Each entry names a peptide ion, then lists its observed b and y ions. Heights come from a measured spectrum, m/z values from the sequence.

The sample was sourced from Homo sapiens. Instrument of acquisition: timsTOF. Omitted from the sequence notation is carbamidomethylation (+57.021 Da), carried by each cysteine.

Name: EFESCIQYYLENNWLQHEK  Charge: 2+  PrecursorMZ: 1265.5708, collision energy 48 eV
413.2143  53.5 y3
766.3076  48.5 b6
894.3662  33.3 b7
1068.5221  100.0 y8
1310.6488  79.8 y10

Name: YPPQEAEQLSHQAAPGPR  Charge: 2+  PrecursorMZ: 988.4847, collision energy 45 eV
426.2459  24.6 y4
486.2347  100.0 b4
568.3202  39.6 y6
615.2773  23.9 b5
696.3787  74.6 y7
815.3570  38.8 b7
833.4377  91.8 y8
920.4697  48.5 y9
943.4156  35.8 b8
1056.4996  30.6 b9

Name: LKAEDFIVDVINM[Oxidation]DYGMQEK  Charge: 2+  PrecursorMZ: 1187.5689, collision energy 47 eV
557.2930  100.0 b5
755.3392  94.0 y6
817.4454  54.8 b7
870.3662  91.7 y7
916.5139  75.0 b8
1031.5408  33.3 b9
1131.4446  61.9 y9
1244.5286  89.3 y10

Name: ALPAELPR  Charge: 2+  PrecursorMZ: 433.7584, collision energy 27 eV
272.1717  17.1 y2
353.2183  15.5 b4
385.2558  29.9 y3
514.2984  100.0 y4
595.3450  17.1 b6

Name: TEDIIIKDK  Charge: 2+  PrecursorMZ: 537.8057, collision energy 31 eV
231.0975  10.5 b2
262.1397  7.2 y2
346.1245  41.6 b3
390.2347  7.5 y3
459.2086  12.9 b4
503.3188  20.6 y4
572.2926  5.6 b5
616.4028  34.2 y5
685.3767  6.7 b6
729.4869  22.0 y6
844.5139  100.0 y7
928.4986  9.4 b8
973.5565  4.8 y8

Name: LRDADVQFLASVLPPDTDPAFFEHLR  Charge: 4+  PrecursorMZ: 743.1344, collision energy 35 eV
399.7089  30.0 b7++
425.2619  10.3 y3
473.2431  24.1 b8++
529.7851  24.5 b9++
554.3045  20.5 y4
565.3036  21.6 b10++
571.2834  7.3 b5
608.8196  34.0 b11++
658.3539  8.4 b12++
670.3519  8.6 b6
674.3200  18.7 y11++
701.3729  28.5 y5
722.8464  28.7 y12++
771.3728  100.0 y13++
798.4105  23.9 b7
827.9149  12.6 y14++
848.4413  11.1 y6
919.4785  10.1 y7
920.9650  11.1 y16++
945.4789  23.7 b8
956.4836  18.4 y17++
1016.5312  14.3 y8
1058.5629  8.8 b9
1129.6000  6.9 b10
1216.6321  18.4 b11
1232.6058  10.9 y10
1315.7004  9.8 b12
1428.7194  7.3 y25++
1428.7845  9.2 b13
1444.6855  7.8 y12

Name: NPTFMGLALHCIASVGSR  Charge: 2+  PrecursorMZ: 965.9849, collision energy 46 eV
262.1510  53.6 y2
319.1725  54.7 y3
418.2408  53.1 y4
460.2191  22.4 b4
505.2729  100.0 y5
576.3100  83.3 y6
591.2595  25.7 b5
648.2810  49.2 b6
761.3651  29.6 b7
832.4022  53.1 b8
849.4247  17.3 y8
945.4863  16.8 b9
986.4836  41.9 y9
1082.5452  52.0 b10
1099.5677  51.4 y10
1170.6049  20.7 y11
1283.6888  21.2 y12
1340.7103  17.3 y13
1471.7509  17.9 y14
1612.7975  22.9 b15

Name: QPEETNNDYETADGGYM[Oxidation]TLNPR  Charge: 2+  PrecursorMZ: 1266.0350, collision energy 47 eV
272.1717  100.0 y2
386.2146  55.9 y3
600.3464  77.9 y5
813.3373  58.1 b7
928.3643  35.3 b8
1091.4276  52.9 b9
1220.4702  27.2 b10
1321.5178  32.3 b11
1564.6034  75.7 b14
1603.7057  22.8 y14
1621.6249  46.3 b15

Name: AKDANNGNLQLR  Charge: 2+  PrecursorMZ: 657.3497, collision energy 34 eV
315.1663  52.9 b3
386.2034  33.5 b4
416.2616  76.1 y3
500.2463  49.7 b5
614.2892  77.4 b6
700.4100  100.0 y6
785.3536  33.5 b8
814.4530  22.6 y7
928.4959  32.3 y8
999.5330  54.8 y9
1114.5599  49.7 y10
1139.5803  29.7 b11

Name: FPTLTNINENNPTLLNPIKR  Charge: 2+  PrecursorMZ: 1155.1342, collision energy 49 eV
303.2139  70.7 y2
560.3079  100.0 b5
1030.5204  69.7 b9
1258.6062  44.0 b11
1456.7067  53.2 b13

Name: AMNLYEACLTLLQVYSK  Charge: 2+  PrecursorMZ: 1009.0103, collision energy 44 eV
317.1278  54.6 b3
397.2082  62.6 y3
430.2119  14.4 b4
496.2766  43.1 y4
593.2752  100.0 b5
624.3351  73.0 y5
722.3178  28.7 b6
737.4192  57.5 y6
793.3549  36.2 b7
850.5033  32.2 y7
951.5510  17.2 y8
953.3856  16.7 b8
1066.4696  25.3 b9
1167.5173  19.0 b10
1224.6656  41.9 y10
1295.7028  20.1 y11
1424.7454  44.8 y12
1587.8087  28.7 y13
1620.8124  21.3 b14

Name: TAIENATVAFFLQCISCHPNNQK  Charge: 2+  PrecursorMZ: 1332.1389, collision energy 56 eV
600.2988  77.1 b6
600.3100  95.2 y5
701.3464  84.3 b7
737.3689  80.7 y6
871.4520  72.3 b9
897.3995  100.0 y7
984.4316  74.7 y8
1097.5156  28.9 y9
1385.6049  57.8 y11
1406.7314  47.0 b13
1498.6890  42.2 y12

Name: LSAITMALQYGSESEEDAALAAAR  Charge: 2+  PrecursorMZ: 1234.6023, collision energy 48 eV
317.1932  36.9 y3
501.3144  100.0 y5
572.3515  44.3 y6
929.5125  58.2 b9
1103.5327  45.1 y11